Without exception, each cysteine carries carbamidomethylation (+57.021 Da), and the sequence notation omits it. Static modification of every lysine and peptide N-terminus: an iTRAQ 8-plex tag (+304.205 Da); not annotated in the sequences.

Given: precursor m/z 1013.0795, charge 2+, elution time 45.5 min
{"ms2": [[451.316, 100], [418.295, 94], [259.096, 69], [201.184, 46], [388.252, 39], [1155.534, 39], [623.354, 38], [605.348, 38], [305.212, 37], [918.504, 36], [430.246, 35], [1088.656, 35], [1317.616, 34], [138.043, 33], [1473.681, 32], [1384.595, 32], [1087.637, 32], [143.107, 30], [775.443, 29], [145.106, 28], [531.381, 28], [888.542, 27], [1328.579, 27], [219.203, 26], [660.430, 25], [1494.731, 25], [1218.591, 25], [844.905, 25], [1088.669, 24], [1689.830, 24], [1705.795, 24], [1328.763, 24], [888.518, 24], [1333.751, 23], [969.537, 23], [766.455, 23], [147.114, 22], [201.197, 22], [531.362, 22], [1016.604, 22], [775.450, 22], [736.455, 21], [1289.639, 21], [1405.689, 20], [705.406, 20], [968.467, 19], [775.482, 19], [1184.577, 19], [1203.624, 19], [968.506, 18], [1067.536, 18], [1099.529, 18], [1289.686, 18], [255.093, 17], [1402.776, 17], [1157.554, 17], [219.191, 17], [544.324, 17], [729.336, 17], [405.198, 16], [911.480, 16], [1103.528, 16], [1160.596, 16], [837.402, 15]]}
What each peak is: 451.316: y(1); 623.354: y(3); 736.455: y(4); 1494.731: y(10); 418.295: b(1); 531.381: b(2); 660.430: b(3); 918.504: b(5); 1289.686: b(8); 1402.776: b(9); 605.348: y(3)-H2O; 305.212: tag ion
Possible sequences:
  LIEEELEELGDK (near certain)
Calculated monoisotopic mass: 2024.1139 Da
Matched intensity: 27%
Backbone bonds with an ion: 7 of 11
Precursor neutral mass: 2024.144 Da

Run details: Taxonomy: Arachis hypogaea. Conditions of this sample: run type: fraction series; material: shell; extract: high-pH reversed-phase peptide fraction; itraq channels: mixed treatment conditions. The protein sample was treated with trypsin for digestion. Instrument of acquisition: TripleTOF 5600.